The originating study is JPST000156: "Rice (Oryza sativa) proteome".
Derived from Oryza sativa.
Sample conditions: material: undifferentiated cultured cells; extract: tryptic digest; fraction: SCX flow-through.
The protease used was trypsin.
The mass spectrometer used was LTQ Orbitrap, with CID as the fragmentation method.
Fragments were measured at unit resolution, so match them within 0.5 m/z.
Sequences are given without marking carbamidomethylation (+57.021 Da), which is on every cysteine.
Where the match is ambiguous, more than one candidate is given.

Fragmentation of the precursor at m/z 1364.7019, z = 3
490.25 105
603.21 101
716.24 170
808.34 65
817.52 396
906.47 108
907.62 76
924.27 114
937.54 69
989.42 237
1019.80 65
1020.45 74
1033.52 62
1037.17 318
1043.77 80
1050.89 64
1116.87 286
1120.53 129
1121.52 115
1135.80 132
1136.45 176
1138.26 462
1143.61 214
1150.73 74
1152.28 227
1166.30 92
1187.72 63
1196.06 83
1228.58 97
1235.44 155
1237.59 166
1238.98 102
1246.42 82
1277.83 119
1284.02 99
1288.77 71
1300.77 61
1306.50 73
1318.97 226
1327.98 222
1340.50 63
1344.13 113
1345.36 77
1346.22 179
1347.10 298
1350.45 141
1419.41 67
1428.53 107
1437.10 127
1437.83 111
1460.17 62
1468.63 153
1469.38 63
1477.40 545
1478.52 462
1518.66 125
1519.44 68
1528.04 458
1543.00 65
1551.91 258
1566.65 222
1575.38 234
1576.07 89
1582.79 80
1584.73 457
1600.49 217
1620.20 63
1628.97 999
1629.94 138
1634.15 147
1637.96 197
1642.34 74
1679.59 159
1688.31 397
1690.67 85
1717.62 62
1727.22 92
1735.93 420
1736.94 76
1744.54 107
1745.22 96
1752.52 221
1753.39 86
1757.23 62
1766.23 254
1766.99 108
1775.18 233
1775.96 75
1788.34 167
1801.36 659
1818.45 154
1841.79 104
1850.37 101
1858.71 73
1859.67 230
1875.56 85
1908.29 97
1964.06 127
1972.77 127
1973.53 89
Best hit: ELVNSPANVLTPAVLAEEASNIASTYSDVFTATILDVEK
Estimated probability: 0.99
Competing matches: n/a
Precursor error: +0.0 ppm; Cleavages seen: 24 of 38; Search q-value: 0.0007; From protein: Leucine aminopeptidase 2, chloroplastic (Os02g0794700, Q6K669); Protein positions: 286-324; Neutral mass: 4091.084 Da; Order not fixed by the main ion series: E1-V3, N4-S5, A7-N8, P12-A13, A16-S20, D28-V29, T31-A32, D36-K39
Fragment annotation: 1628.97: b32-18^2+, 1477.40: y28^2+, 1138.26: b11, 1528.04: y29^2+, 1584.73: y30^2+, 1735.93: b34-18^2+, 817.52: y7, 1037.17: b10, 1116.87: b22^2+, 1551.91: b30^2+, 989.42: y9, 1775.18: y34^2+, 1859.67: y17, 1152.28: b23^2+, 1318.97: b26-18^2+, 1327.98: b26^2+, 1600.49: y14, 1143.61: b23-18^2+, 1637.96: b32^2+, 1136.45: y10, 716.24: y6, 1237.59: b25-18^2+, 1679.59: b33-18^2+, 1235.44: y11 or b12, 1468.63: y28-18^2+, 1634.15: y31^2+, 1350.45: y12, 1972.77: y18, 1518.66: b15, 924.27: b9, 1344.13: y25^2+, 490.25: y4, 1850.37: b36-18^2+, 603.21: y5, 1745.22: b34^2+, 1727.22: y33^2+, 1875.56: y36^2+, 1196.06: b24^2+, 1246.42: b25^2+, 1043.77: y19^2+, 1306.50: b13, 1419.41: y13-18, 1543.00: b30-18^2+, 1717.62: y33-18^2+